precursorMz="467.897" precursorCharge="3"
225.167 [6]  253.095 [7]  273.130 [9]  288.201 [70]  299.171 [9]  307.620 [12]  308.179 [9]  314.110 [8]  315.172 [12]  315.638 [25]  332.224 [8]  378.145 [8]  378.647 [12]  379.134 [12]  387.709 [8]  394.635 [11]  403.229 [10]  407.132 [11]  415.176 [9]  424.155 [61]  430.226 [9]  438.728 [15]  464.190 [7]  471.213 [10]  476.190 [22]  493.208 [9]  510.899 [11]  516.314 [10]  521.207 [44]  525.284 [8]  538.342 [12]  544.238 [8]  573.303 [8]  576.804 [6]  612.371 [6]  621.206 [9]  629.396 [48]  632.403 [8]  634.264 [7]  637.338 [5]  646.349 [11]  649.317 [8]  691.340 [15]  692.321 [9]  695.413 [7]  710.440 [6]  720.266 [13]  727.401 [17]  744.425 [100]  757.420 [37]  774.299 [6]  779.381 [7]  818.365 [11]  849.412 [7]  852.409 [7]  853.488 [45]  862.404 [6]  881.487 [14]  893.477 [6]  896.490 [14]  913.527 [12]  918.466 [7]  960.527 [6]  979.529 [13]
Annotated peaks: 288.201 (y2), 403.229 (y3), 516.314 (y4), 629.396 (y5), 744.425 (y6), 881.487 (y7), 253.095 (b2), 424.155 (b4), 521.207 (b5), 612.371 (y5-17), 727.401 (y6-17), 960.527 (y8-18), 407.132 (b4-17), 378.145 (b7-18(2+)), 464.190 (int(NPHD)), 691.340 (int(PHDLLD))
Likeliest peptide: HN(deam)GNPHDLLDIR
Chance of being right: 98%
Not ruled out: -
Formula: C59H92N20O20; Matched intensity: 45%; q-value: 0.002; Observed mass: 1400.669 Da; Residues whose order the peaks leave open: H1-N2, G3-N4, I11-R12

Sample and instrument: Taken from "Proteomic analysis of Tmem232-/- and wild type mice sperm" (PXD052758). Origin (species): Mus musculus. Sperm lysed in 8 M urea with protease inhibitors, sonicated, BCA-quantified, trypsin-digested, TMT-labelled; UPLC coupled to timsTOF Pro; MaxQuant search against UniProt mouse. Experimental condition: material: sperm from caudal epididymis; time: 8 weeks old; multiplexed genotypes: Tmem232 knockout and wild type. The sample was digested using trypsin. Acquired on timsTOF Pro. Processing: isotope clusters collapsed and converted to charge 1; other peaks left as measured.